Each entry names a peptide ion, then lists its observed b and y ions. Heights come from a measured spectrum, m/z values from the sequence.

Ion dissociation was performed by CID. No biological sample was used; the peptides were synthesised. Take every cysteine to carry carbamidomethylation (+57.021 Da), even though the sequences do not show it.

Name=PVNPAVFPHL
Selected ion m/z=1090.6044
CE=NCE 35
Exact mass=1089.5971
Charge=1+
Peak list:
311.171  8 (b3) / 366.214  22 (y3) / 408.224  6 (b4) /
479.261  9 (b5) / 513.282  61 (y4) / 578.330  33 (b6) /
612.350  25 (y5) / 683.388  5 (y6) / 725.398  100 (b7) /
780.440  46 (y7) / 822.451  4 (b8) / 894.483  7 (y8) /
959.510  30 (b9) / 993.552  3 (y9)
END

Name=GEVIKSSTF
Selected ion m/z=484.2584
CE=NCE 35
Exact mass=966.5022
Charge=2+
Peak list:
166.086  15 (y1) / 187.071  37 (b2) / 264.163  1 (b5++) /
267.134  6 (y2) / 285.150  1 (y5++) / 286.140  48 (b3) /
307.679  1 (b6++) / 341.692  1 (y6++) / 351.195  1 (b7++) /
354.166  4 (y3) / 391.226  57 (y7++) / 399.224  32 (b4) /
401.719  2 (b8++) / 441.198  10 (y4) / 455.748  2 (y8++) /
527.319  7 (b5) / 569.293  64 (y5) / 614.351  3 (b6) /
682.377  100 (y6) / 701.383  6 (b7) / 781.445  79 (y7) /
802.430  36 (b8) / 910.488  1 (y8)
END

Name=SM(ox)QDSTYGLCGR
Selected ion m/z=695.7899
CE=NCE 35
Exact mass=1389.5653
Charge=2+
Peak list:
232.140  6 (y2) / 235.075  86 (b2) / 363.133  6 (b3) /
363.174  6 (y6++) / 392.171  47 (y3) / 413.697  1 (y7++) /
457.213  2 (y8++) / 478.160  9 (b4) / 505.255  22 (y4) /
562.277  100 (y5) / 565.192  9 (b5) / 652.274  19 (y11++) /
666.240  14 (b6) / 725.340  39 (y6) / 826.388  21 (y7) /
829.303  12 (b7) / 886.325  7 (b8) / 913.420  25 (y8) /
999.409  14 (b9) / 1028.447  14 (y9) / 1156.505  25 (y10) /
1159.439  8 (b10) / 1216.461  7 (b11)
END

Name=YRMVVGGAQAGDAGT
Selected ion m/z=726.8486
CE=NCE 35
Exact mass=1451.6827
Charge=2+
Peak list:
248.124  2 (y3) / 320.172  8 (b2) / 363.151  3 (y4) /
382.200  4 (b7++) / 420.173  6 (y5) / 451.212  8 (b3) /
491.210  16 (y6) / 517.266  10 (b10++) / 550.281  45 (b4) /
603.290  31 (b12++) / 619.268  18 (y7) / 638.809  42 (b13++) /
645.317  9 (y14++) / 649.349  85 (b5) / 667.320  100 (b14++) /
690.305  29 (y8) / 706.370  21 (b6) / 747.327  4 (y9) /
763.392  13 (b7) / 804.348  44 (y10) / 834.429  23 (b8) /
903.417  31 (y11) / 962.488  40 (b9) / 1002.485  9 (y12) /
1033.525  41 (b10) / 1090.546  13 (b11) / 1133.526  11 (y13) /
1205.573  22 (b12) / 1276.610  6 (b13) / 1289.627  1 (y14) /
1333.632  1 (b14)
END

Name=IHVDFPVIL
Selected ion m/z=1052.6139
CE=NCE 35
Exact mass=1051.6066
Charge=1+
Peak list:
344.254  1 (y3) / 350.219  3 (b3) / 441.307  5 (y4) /
465.246  4 (b4) / 588.376  5 (y5) / 612.314  50 (b5) /
703.403  1 (y6) / 709.367  5 (b6) / 802.471  3 (y7) /
808.435  26 (b7) / 921.519  100 (b8) / 939.530  3 (y8)
END

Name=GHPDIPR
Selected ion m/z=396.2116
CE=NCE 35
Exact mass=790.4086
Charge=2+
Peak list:
175.119  1 (y1) / 195.088  54 (b2) / 204.087  1 (b4++) /
250.645  1 (y4++) / 272.172  1 (y2) / 292.140  1 (b3) /
299.171  2 (y5++) / 367.701  1 (y6++) / 385.256  5 (y3) /
407.167  2 (b4) / 500.283  1 (y4) / 520.251  1 (b5) /
597.336  100 (y5) / 617.304  1 (b6)
END

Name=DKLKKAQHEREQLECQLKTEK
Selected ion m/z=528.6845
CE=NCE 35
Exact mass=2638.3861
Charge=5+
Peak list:
147.113  1 (y1) / 169.104  1 (y4+++) / 179.110  1 (b3++) /
189.105  1 (y3++) / 205.139  1 (b5+++) / 243.158  3 (b4++) /
244.129  12 (b2) / 249.485  5 (y6+++) / 253.153  2 (y4++) /
271.504  2 (b7+++) / 276.155  4 (y2) / 307.205  5 (b5++) /
309.695  4 (y5++) / 317.191  2 (b8+++) / 342.724  6 (b6++) /
357.213  10 (b3) / 360.205  4 (b9+++) / 373.724  4 (y6++) /
377.203  18 (y3) / 383.538  4 (y9+++) / 412.239  6 (b10+++) /
453.739  18 (y7++) / 455.253  11 (b11+++) / 469.238  10 (y11+++) /
475.283  11 (b8++) / 485.308  40 (b4) / 518.261  100 (y8++) /
535.634  11 (b13+++) / 539.804  33 (b9++) / 564.286  25 (y13+++) /
578.648  60 (b14+++) / 609.972  79 (y14+++) / 613.403  25 (b5) /
617.854  36 (b10++) / 618.382  28 (y5) / 631.992  31 (b15+++) /
638.832  34 (y10++) / 652.658  15 (y15+++) / 674.678  64 (b16+++) /
676.337  45 (y16+++) / 682.376  8 (b11++) / 684.440  9 (b6) /
703.353  7 (y11++) / 712.372  52 (b17+++) / 719.036  88 (y17+++) /
746.405  17 (b12++) / 746.441  17 (y6) / 761.734  7 (y18+++) /
781.404  4 (y12++) / 788.753  5 (b19+++) / 799.429  3 (y19+++) /
802.947  3 (b13++) / 812.499  4 (b7) / 831.767  1 (b20+++) /
845.925  3 (y13++) / 867.468  15 (b14++) / 906.471  4 (y7) /
914.455  4 (y14++) / 947.484  7 (b15++) / 949.558  1 (b8) /
978.484  1 (y15++) / 1011.513  12 (b16++) / 1014.002  3 (y16++) /
1035.514  2 (y8) / 1068.055  8 (b17++) / 1078.050  1 (y17++) /
1078.600  1 (b9) / 1148.598  1 (y9) / 1182.626  1 (b19++) /
1198.639  1 (y19++) / 1234.702  1 (b10) / 1276.657  1 (y10) /
1363.744  1 (b11)
END

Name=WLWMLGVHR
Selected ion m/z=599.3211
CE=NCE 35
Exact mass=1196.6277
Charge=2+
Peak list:
175.119  3 (y1) / 291.180  1 (y5++) / 300.171  18 (b2) /
312.178  12 (y2) / 411.246  7 (y3) / 449.739  31 (y7++) /
468.268  58 (y4) / 486.250  23 (b3) / 506.281  10 (y8++) /
512.265  4 (b8++) / 581.352  100 (y5) / 617.290  9 (b4) /
712.392  43 (y6) / 730.375  15 (b5) / 787.396  4 (b6) /
886.464  7 (b7) / 898.472  100 (y7) / 1011.556  2 (y8) /
1023.523  11 (b8)
END